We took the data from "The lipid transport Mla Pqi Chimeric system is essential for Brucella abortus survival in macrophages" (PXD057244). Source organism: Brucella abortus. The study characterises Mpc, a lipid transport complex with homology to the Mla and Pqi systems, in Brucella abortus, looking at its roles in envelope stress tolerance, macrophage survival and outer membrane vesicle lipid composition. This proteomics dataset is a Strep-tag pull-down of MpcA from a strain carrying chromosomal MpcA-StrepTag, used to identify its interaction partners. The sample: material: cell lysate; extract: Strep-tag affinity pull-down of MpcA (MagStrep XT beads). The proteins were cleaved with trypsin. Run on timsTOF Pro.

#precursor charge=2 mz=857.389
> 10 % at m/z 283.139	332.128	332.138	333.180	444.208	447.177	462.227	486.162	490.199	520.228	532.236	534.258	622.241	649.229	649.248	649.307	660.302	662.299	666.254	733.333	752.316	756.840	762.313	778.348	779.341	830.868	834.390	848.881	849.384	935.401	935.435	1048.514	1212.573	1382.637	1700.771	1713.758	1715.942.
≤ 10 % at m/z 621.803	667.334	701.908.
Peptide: MAENGYITTAEAEDAK (high)
Calculated mass: 1712.7563 Da | Matched intensity: 61% | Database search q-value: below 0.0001 | Species: Brucella abortus | Stretches of unproven order: M1-E3, N4-Y6, E11-A12, D14-K16
Peak assignments: prec = 1713.758; y9 = 935.435; y10 = 1048.514; b7-NH3 = 762.313; b5-NH3 = 486.162; b6 = 666.254; y7 = 733.333; y8 = 834.390; prec-NH3²⁺ isotope = 849.384; b3 = 332.128; b6-NH3 = 649.229; y4 = 462.227; b7 = 779.341; prec-NH3²⁺ = 848.881; y6 = 662.299; y3 = 333.180; y13 = 1382.637; y4-H2O = 444.208